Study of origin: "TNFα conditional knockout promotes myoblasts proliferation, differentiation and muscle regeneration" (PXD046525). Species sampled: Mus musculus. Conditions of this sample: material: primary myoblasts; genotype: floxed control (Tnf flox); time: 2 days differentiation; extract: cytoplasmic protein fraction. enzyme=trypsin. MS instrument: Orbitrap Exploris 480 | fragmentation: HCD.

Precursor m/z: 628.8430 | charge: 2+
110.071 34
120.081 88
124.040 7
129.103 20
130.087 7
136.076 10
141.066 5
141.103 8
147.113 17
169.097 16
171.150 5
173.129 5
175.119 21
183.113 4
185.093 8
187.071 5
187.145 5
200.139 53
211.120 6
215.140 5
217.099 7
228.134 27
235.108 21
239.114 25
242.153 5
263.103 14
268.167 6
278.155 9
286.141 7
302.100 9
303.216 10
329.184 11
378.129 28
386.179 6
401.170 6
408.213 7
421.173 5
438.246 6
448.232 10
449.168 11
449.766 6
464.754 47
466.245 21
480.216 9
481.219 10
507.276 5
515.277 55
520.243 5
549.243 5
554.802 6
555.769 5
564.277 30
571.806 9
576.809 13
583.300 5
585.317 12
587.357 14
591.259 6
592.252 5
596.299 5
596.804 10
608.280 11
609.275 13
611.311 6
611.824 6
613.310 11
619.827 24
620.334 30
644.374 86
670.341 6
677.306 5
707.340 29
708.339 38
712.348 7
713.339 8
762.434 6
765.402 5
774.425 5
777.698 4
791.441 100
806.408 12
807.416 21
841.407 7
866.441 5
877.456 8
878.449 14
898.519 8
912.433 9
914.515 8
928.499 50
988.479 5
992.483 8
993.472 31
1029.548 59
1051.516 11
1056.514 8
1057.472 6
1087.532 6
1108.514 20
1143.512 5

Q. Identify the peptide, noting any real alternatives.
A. NITHFGPTTLR (0.99)

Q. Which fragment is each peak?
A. 791.44 y7 | 120.08 imm(F) | 644.37 y6 | 1029.55 y9 | 515.28 y9++ | 200.14 a2 | 928.50 y8 | 464.75 y8++ | 110.07 imm(H) | 620.33 p-NH3++ | 228.13 b2 | 239.11 TH internal | 466.25 b4 | 175.12 y1 | 587.36 y5 | 585.32 a5 | 329.18 b3 | 613.31 b5 | 448.23 b4-H2O | 438.25 a4 | 211.12 TH-CO internal | 187.15 IT-CO internal | 215.14 IT internal
Likely interfering peptide: FDDAVVQSDMK (2+, m/z 627.79): 147.11 y1 | 263.10 b2 | 278.16 y2 | 378.13 b3 | 449.17 b4 | 480.22 y4 | 707.34 y6 | 806.41 y7